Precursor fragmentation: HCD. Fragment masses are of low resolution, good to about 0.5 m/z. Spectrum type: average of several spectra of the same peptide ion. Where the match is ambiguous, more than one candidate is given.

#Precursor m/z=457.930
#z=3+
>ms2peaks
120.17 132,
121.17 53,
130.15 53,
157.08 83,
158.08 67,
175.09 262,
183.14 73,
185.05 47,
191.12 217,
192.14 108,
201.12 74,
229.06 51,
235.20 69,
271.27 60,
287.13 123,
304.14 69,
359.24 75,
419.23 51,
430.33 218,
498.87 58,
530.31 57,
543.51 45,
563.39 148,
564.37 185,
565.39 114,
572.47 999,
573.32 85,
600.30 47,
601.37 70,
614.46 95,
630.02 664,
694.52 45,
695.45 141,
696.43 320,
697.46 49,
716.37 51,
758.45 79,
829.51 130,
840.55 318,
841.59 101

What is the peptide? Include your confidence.
IDFRPEAIAALR [99%]

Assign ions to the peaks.
120.17,imm(F)
157.08,y1-H2O
175.09,y1
201.12,a2
229.06,b2
271.27,y2-NH3
359.24,y3
430.33,y4
543.51,y5
563.39,y10-H2O²⁺
572.47,y10²⁺
601.37,a5
614.46,y6
630.02,y11²⁺
758.45,b6
829.51,b7
840.55,y8
841.59,y8 iso1

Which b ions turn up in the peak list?
b2, b6 and b7.

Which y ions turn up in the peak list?
y1, y3, y4, y5, y6, y8, y10 and y11.

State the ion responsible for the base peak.
The ion at m/z 572.47 is y10²⁺, corresponding to the last 10 residues (FRPEAIAALR), charge 2+.

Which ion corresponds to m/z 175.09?
m/z 175.09 is identified as y1, representing the last residue (R), charge 1+.